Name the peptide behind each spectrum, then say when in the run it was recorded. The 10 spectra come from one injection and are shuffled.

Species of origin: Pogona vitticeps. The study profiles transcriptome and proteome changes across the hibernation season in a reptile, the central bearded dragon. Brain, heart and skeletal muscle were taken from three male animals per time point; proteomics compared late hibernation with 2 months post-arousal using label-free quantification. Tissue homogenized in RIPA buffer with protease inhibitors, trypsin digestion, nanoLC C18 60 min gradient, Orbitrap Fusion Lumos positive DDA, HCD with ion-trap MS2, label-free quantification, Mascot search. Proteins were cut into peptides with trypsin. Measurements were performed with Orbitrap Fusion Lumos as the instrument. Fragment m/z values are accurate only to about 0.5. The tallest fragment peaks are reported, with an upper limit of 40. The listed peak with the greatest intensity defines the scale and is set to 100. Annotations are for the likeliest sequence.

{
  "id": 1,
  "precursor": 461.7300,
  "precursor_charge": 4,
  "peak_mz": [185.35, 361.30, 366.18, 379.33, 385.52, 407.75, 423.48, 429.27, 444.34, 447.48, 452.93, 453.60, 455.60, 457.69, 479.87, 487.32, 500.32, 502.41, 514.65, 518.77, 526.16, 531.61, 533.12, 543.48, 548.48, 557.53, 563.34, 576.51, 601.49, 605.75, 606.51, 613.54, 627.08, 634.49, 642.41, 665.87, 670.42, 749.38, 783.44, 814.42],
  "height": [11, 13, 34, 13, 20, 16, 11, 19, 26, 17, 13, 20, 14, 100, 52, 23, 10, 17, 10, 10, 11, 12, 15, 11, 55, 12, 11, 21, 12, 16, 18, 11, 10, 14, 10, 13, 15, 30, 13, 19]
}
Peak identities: [(361.30, "y3"), (366.18, "y9(3+)"), (453.60, "y11(3+)"), (479.87, "y8(2+)"), (487.32, "b4"), (548.48, "y9(2+)"), (605.75, "y10(2+)"), (634.49, "b5"), (749.38, "b6")]
Hits:
1. RLGC[Carbamidomethyl]FDHAERQLGER (prob. 99%)
RT (min): 42.9

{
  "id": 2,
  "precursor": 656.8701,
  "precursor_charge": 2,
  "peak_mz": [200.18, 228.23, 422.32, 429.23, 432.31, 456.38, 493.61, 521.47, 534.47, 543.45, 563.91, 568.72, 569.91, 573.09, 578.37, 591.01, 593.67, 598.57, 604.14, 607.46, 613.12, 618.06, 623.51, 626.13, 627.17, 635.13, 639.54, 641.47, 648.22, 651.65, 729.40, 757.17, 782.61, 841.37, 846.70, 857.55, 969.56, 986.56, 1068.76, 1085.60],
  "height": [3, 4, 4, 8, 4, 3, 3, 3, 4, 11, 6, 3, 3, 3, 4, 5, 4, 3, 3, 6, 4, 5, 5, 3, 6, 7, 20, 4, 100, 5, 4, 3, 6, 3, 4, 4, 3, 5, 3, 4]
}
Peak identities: [(200.18, "a2"), (228.23, "b2"), (429.23, "y7(2+)"), (432.31, "y3"), (456.38, "b4"), (543.45, "y9(2+)"), (648.22, "parent-H2O(2+)"), (729.40, "y6"), (857.55, "y7"), (969.56, "y8-NH3"), (986.56, "y8"), (1085.60, "y9")]
Hits:
1. QVVEKAPERTR (prob. 99%)
RT (min): 28.6

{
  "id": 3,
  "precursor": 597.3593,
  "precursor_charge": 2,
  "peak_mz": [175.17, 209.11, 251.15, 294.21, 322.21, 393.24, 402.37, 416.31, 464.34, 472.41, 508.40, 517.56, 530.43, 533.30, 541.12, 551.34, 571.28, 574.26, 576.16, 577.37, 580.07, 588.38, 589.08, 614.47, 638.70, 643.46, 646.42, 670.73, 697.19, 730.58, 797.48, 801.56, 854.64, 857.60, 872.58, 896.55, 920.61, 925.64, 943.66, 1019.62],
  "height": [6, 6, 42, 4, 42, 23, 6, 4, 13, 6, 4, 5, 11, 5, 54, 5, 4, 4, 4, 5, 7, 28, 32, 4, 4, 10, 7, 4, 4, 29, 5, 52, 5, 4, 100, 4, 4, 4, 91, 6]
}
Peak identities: [(175.17, "y1"), (251.15, "b2"), (294.21, "a3"), (322.21, "b3"), (393.24, "b4"), (402.37, "y3"), (464.34, "b5"), (472.41, "y9(2+)"), (530.43, "y4"), (533.30, "b6-H2O"), (541.12, "y10(2+)"), (551.34, "b6"), (588.38, "parent-H2O(2+)"), (643.46, "y5"), (646.42, "b7-H2O"), (730.58, "y6"), (801.56, "y7"), (854.64, "y8-H2O"), (872.58, "y8"), (920.61, "b9"), (925.64, "y9-H2O"), (943.66, "y9"), (1019.62, "b10")]
Hits:
1. [Acetyl]-AHAAASIKKVR (prob. 99%)
RT (min): 33.1

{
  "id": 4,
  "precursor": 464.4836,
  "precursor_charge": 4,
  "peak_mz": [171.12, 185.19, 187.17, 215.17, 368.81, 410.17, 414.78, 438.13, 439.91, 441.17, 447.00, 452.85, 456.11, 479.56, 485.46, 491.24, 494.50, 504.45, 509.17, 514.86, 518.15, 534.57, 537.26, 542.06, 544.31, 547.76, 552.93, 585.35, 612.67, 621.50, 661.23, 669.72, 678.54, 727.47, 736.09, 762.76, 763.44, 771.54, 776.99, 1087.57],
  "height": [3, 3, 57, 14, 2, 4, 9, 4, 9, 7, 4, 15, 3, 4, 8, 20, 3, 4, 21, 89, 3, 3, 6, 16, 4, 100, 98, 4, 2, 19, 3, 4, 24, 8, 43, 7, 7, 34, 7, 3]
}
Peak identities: [(187.17, "a2"), (215.17, "b2"), (414.78, "y10(3+)"), (439.91, "y7(2+)"), (452.85, "y11(3+)"), (491.24, "y12(3+)"), (504.45, "y8(2+)"), (514.86, "y13(3+)"), (542.06, "y14-NH3(3+) or y14-H2O(3+)"), (547.76, "y14(3+)"), (552.93, "y9(2+)"), (585.35, "y15(3+)"), (621.50, "y10(2+)"), (678.54, "y11(2+)"), (736.09, "y12(2+)"), (771.54, "y13(2+)"), (1087.57, "y9-NH3")]
Hits:
1. TLVADNHPESERISMR (prob. 99%)
RT (min): 40.4

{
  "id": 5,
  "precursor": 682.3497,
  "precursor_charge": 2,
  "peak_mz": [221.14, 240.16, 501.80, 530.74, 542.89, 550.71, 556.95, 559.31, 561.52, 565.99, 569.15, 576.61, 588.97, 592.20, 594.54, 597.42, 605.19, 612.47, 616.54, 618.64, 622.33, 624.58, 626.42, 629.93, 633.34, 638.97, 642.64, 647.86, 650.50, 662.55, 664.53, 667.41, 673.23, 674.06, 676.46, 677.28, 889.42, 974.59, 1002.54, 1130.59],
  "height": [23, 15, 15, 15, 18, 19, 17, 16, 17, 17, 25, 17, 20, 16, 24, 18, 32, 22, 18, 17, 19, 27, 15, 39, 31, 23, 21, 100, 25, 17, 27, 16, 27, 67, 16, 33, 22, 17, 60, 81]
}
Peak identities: [(501.80, "b10(2+)"), (559.31, "y5-NH3"), (565.99, "b11(2+)"), (626.42, "b6-H2O"), (629.93, "b12(2+)"), (889.42, "b9"), (1002.54, "b10"), (1130.59, "b11")]
Hits:
1. NSRQGTGSTLQKS (prob. 99%)
RT (min): 26.9

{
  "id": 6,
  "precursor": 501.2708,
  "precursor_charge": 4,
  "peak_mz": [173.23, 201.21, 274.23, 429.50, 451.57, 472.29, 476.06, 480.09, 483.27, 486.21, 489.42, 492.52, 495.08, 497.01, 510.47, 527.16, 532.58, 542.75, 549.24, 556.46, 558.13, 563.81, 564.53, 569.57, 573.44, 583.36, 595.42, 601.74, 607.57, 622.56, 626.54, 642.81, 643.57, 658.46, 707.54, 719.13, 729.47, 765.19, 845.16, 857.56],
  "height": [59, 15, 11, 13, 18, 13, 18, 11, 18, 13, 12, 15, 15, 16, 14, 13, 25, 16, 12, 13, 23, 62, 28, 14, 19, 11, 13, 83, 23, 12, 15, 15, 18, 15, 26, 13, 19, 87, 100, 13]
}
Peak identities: [(173.23, "a2"), (201.21, "b2"), (472.29, "y4"), (497.01, "parent-H2O(4+)"), (556.46, "y5-NH3"), (563.81, "y15(3+)"), (564.53, "b10-H2O(2+)"), (573.44, "y5"), (601.74, "y16(3+)"), (607.57, "y11(2+)"), (642.81, "y12(2+)"), (707.54, "y13(2+)"), (729.47, "y7"), (765.19, "y14(2+)"), (845.16, "y15(2+)"), (857.56, "y8")]
Hits:
1. SIIC[Carbamidomethyl]DEAEVKKGVTLSPR (prob. 99%)
RT (min): 47.0

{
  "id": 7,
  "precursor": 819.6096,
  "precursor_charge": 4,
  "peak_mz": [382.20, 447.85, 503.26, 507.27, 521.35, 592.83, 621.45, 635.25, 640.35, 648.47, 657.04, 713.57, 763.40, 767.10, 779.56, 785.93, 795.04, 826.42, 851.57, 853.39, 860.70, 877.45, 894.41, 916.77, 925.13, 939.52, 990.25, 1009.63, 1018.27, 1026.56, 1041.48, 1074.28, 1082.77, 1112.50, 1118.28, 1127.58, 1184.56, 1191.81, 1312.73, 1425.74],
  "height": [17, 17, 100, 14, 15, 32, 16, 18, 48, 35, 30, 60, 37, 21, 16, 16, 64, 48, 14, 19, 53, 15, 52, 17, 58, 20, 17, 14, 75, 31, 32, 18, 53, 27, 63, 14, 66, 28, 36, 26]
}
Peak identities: [(382.20, "b6(2+)"), (447.85, "b7(2+)"), (503.26, "y4"), (521.35, "b8(2+)"), (592.83, "y10(2+)"), (621.45, "b10(2+)"), (635.25, "b5"), (640.35, "y5"), (657.04, "y11(2+)"), (713.57, "y12(2+)"), (763.40, "b6"), (785.93, "y13-H2O(2+)"), (795.04, "y13(2+)"), (826.42, "y6"), (851.57, "y14-H2O(2+)"), (860.70, "y14(2+)"), (877.45, "b7-NH3"), (894.41, "b7"), (925.13, "y15(2+)"), (939.52, "y7"), (1018.27, "y17(2+)"), (1026.56, "y8"), (1041.48, "b8"), (1082.77, "y18(2+)"), (1112.50, "b9"), (1118.28, "y19(2+)"), (1127.58, "y9"), (1184.56, "y10"), (1191.81, "y20(2+)"), (1312.73, "y11"), (1425.74, "y12")]
Hits:
1. C[Carbamidomethyl]VKC[Carbamidomethyl]SQMFAEGEEMYLQGTSIWHPAC[Carbamidomethyl]R (prob. 99%)
RT (min): 61.3

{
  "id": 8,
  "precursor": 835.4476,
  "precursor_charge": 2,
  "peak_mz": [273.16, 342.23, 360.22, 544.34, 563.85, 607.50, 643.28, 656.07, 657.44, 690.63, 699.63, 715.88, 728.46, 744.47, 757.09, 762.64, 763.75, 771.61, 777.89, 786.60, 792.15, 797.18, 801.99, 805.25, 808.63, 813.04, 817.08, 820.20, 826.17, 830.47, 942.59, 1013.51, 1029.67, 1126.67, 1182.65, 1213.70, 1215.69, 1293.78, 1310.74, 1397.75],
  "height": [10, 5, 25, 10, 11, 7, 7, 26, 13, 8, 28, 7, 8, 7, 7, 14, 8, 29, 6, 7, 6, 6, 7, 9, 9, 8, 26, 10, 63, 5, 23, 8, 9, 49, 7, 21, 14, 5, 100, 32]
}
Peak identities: [(273.16, "b3"), (342.23, "b4-H2O"), (360.22, "b4"), (544.34, "b6"), (563.85, "y11(2+)"), (607.50, "y12(2+)"), (656.07, "y13(2+)"), (657.44, "y6"), (690.63, "y14-H2O(2+)"), (699.63, "y14(2+)"), (728.46, "b8"), (744.47, "y7"), (762.64, "b16(2+)"), (792.15, "y16(2+)"), (826.17, "parent-H2O(2+)"), (942.59, "y9"), (1013.51, "b11"), (1029.67, "y10"), (1126.67, "y11"), (1213.70, "y12"), (1293.78, "y13-NH3"), (1310.74, "y13"), (1397.75, "y14")]
Hits:
1. SGKSPSPSPTSPGSLRK (prob. 99%)
RT (min): 32.2

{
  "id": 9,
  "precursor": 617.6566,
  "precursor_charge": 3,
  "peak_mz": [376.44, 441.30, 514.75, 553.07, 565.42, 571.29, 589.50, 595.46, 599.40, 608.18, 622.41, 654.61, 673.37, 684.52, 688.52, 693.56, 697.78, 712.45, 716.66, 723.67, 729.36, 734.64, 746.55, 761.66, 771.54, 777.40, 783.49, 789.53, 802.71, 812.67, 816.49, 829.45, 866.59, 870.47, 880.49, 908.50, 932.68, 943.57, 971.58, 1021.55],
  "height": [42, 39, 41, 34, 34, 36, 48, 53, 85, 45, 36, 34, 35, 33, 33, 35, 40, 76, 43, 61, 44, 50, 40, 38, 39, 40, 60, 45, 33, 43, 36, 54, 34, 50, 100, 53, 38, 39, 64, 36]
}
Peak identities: [(565.42, "y5"), (622.41, "y11(2+)"), (712.45, "y6"), (777.40, "y14(2+)"), (783.49, "y7"), (870.47, "b8"), (880.49, "y8"), (971.58, "b9")]
Hits:
1. ILARGPDFTPAFADFGR (prob. 99%)
RT (min): 57.9

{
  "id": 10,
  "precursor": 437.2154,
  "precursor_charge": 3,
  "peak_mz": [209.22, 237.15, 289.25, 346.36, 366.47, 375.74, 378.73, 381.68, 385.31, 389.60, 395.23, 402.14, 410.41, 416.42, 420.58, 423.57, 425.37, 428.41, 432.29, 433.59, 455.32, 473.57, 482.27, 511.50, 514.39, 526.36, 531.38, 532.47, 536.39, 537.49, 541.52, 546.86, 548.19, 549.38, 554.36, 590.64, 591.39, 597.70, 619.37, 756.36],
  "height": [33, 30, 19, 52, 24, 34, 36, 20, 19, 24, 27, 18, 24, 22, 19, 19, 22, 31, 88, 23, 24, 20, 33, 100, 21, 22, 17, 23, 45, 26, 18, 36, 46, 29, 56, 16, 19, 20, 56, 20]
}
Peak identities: [(209.22, "a2"), (237.15, "b2"), (289.25, "y3"), (346.36, "b6(2+)"), (378.73, "y8(2+)"), (381.68, "b7(2+)"), (416.42, "b8-H2O(2+)"), (425.37, "b8(2+)"), (428.41, "y9(2+)"), (455.32, "b4"), (511.50, "b10(2+)"), (526.36, "a5"), (546.86, "b11(2+)"), (548.19, "y6"), (554.36, "b5"), (619.37, "y7"), (756.36, "y8")]
Hits:
1. HVMSVHASGDAAK (prob. 99%)
RT (min): 30.5